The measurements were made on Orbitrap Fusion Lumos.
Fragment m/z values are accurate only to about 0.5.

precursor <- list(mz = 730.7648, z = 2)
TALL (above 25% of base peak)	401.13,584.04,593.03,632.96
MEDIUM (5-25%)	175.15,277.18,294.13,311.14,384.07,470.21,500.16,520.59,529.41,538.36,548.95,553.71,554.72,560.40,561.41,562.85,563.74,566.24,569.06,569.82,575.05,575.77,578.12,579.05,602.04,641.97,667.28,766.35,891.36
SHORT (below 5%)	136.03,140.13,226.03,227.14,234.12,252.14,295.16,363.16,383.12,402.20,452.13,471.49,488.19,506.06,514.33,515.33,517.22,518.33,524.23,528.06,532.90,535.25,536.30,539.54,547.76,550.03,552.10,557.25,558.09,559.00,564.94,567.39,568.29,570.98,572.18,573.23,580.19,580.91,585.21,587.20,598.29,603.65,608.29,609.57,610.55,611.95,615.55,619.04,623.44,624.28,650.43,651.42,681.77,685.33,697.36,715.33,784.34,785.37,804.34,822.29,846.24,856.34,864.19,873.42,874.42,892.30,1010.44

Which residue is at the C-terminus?
Arginine, written R.

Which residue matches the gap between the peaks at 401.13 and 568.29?
The residue mass of serine (S) with phosphorylation is 167.00, which matches the gap of 167.16.

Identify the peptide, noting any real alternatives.
HRS(+79.97)HS(+79.97)KS(+79.97)PER
Confidence in the match: 99%

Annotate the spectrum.
584.04 = y(8) 2+; 401.13 = y(3); 294.13 = b(2); 175.15 = y(1); 470.21 = y(4)-H3PO4; 277.18 = b(2)-NH3; 384.07 = y(3)-NH3; 500.16 = b(4)-H3PO4; 667.28 = b(5)-H3PO4; 402.20 = y(3) M+1; 568.29 = y(4); 363.16 = b(3)-H3PO4

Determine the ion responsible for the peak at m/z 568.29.
That's y(4) at m/z 568.29, in other words the last 4 residues (SPER), charge 1+.

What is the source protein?
Pre-mRNA-splicing factor 38A (Prpf38a, Q4FK66), residues 290 to 299.

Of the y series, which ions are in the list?
y1, y3, y4 and y8.

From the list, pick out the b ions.
b2.